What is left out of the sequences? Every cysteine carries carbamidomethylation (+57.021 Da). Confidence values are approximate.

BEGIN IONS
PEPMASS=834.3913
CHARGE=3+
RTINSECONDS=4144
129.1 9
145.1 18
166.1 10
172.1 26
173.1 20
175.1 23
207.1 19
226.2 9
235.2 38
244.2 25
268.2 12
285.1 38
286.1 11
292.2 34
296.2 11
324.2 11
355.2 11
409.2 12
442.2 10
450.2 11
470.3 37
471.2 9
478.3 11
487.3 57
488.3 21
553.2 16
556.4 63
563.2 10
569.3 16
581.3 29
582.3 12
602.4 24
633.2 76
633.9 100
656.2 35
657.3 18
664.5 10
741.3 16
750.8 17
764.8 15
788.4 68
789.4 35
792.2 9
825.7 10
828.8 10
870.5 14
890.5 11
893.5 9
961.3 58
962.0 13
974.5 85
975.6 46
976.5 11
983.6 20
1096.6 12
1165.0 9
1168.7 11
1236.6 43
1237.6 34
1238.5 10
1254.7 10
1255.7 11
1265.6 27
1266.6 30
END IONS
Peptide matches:
- TASSPHPGGTEVDPGHWWDALQR [confident]
Monoisotopic mass: 2500.1520 Da; Precursor mass error: +0.0 ppm; Matched intensity: 53%; Backbone bonds with an ion: 11 of 22; Taxon: Mycolicibacterium smegmatis; Neutral mass: 2500.152 Da
Peak annotations: a2 = 145.1; y1 = 175.1; y4²⁺ = 244.2; y2-H2O = 285.1; y4-NH3 = 470.3; y4-NH3 isotope = 471.2; y4 = 487.3; y4 isotope = 488.3; y8²⁺ = 556.4; b6-H2O = 563.2; b6 = 581.3; b6 isotope = 582.3; y5 = 602.4; b16²⁺ = 764.8; y6 = 788.4; y6 isotope = 789.4; p-H2O³⁺ = 828.8; b10 = 893.5; y17²⁺ = 961.3; y7 = 974.5; y7 isotope = 975.6; y21²⁺ = 1165.0; y9 = 1168.7; b13 = 1236.6; b13 isotope = 1237.6; y10 = 1265.6

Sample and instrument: The sample is from Mycolicibacterium smegmatis. Recorded for this sample: material: whole cells; medium: Middlebrook 7H9; time: mid-exponential phase (OD600 0.8); genotype: nagA deletion mutant. Enzymatic digestion was performed using trypsin. Recorded on Orbitrap Fusion. Fragment tolerance: 0.5 m/z.